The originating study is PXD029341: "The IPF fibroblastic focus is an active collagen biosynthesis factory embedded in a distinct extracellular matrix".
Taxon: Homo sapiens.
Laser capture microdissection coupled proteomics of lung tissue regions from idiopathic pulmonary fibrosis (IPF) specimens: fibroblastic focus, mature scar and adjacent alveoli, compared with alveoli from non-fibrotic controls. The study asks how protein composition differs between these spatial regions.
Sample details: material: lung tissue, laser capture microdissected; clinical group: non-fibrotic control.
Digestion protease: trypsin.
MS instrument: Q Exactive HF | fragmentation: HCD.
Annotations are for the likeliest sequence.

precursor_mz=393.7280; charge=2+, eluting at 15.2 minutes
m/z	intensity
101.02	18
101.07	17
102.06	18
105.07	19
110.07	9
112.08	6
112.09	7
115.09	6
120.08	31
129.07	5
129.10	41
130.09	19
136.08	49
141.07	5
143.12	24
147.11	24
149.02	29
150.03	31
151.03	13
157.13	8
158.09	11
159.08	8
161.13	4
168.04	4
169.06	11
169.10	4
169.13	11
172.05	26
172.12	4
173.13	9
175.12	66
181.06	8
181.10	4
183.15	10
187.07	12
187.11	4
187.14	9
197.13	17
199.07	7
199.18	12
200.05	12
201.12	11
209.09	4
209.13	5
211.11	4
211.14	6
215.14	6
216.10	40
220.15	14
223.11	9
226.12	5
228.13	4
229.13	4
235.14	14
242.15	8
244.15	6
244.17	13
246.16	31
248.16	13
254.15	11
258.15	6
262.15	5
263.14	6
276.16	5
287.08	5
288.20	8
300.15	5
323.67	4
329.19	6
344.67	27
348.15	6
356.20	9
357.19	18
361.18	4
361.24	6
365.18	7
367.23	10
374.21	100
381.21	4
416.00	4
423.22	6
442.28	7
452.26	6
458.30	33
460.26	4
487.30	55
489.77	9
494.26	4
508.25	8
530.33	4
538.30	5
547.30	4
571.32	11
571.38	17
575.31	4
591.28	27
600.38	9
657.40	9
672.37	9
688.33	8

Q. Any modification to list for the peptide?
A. The answer is no.

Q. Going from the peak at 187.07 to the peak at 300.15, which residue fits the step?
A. The match is leucine or isoleucine (L/I): gap 113.08, residue mass 113.08.

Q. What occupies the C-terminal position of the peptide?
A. That is arginine (R).

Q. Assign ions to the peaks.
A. {"y1 +R": 175.12, "y2 +A": 246.16, "y3 +Q": 374.21, "y4 +I": 487.30, "y4(2+)": 244.15, "y5 +L": 600.38, "y6 +G": 657.40, "b2 +EG": 187.07, "b3 +L": 300.15, "y1-17": 158.09, "y2-17": 229.13, "y3-18": 356.20, "y3-17": 357.19, "b2-18": 169.06, "a1": 102.06, "a2": 159.08, "immonium Q": 101.07, "immonium R-17": 112.09}

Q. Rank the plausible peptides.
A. EGLIQAR (prob. 99%)